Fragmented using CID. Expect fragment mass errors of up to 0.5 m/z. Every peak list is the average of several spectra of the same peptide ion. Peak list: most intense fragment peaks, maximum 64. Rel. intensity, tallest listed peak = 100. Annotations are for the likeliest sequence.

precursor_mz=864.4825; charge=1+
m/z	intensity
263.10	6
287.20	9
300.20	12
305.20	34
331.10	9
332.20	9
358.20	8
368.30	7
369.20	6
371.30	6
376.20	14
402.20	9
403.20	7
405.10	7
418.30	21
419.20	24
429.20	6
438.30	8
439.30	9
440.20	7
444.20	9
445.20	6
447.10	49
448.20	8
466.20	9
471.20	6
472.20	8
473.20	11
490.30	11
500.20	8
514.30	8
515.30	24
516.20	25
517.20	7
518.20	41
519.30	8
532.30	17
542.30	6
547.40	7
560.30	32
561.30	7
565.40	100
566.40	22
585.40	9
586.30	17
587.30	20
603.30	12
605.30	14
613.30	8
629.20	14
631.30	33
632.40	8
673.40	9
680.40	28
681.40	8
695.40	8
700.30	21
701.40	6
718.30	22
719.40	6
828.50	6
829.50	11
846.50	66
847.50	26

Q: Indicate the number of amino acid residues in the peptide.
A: Residue count: 8.

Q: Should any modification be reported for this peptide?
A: No, nothing to report.

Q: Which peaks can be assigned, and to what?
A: y5 = 565.40, p-18 = 846.50, b4 = 447.10, y3 = 305.20, b6 = 631.30, b5 = 560.30, y6 = 680.40, a4 = 419.20, y5 13C = 566.40, b7 = 718.30, y4 = 418.30, b7-18 = 700.30, a5 = 532.30, b3 = 300.20, y3-18 = 287.20, b4 13C = 448.20, b6-18 = 613.30, b6 13C = 632.40, y6 13C = 681.40, b5 13C = 561.30, b4-18 = 429.20, b5-18 = 542.30, b7-18 13C = 701.40, b7 13C = 719.40

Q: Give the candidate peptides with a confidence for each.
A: ALDFIASK 0.99

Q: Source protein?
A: Alpha-actinin-1 (Actn1, Q9Z1P2), residues 96 to 103 (other genes whose proteins hold it: 1).

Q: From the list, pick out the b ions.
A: b3, b4, b5, b6 and b7.

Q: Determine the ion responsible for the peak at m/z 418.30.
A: You are looking at y4 at m/z 418.30, which corresponds to the last 4 residues (IASK), charge 1+.

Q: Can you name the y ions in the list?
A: y3, y4, y5 and y6.